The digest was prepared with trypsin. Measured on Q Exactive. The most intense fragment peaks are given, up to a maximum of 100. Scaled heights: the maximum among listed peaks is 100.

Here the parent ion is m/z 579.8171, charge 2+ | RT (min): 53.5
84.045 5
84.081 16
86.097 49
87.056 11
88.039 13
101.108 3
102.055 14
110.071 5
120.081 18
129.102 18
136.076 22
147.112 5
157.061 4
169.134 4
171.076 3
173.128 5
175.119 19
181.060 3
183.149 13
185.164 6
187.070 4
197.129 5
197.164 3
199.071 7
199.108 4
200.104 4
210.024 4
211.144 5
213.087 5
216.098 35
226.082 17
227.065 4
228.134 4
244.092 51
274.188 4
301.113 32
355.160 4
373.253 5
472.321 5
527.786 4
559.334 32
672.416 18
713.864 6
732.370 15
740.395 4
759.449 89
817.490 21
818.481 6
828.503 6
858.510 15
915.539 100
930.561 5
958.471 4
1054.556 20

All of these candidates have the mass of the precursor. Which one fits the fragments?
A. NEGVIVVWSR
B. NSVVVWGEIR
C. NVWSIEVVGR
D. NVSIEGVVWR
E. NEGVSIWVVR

E, peptide NEGVSIWVVR.

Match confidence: high, 99%
Fragment ions: immonium E-H2O at 84.045, immonium L/I at 86.097, a1+ at 87.056, immonium E at 102.055, y1+ at 175.119, internal-EG at 187.070, a2+ at 216.098, b2-H2O+ at 226.082, b2-NH3+ at 227.065, b2+ at 244.092, y2+ at 274.188, b3+ at 301.113, y3+ at 373.253, y4+ at 559.334, y5+ at 672.416, y6+ at 759.449, y7+ at 858.510, y8+ at 915.539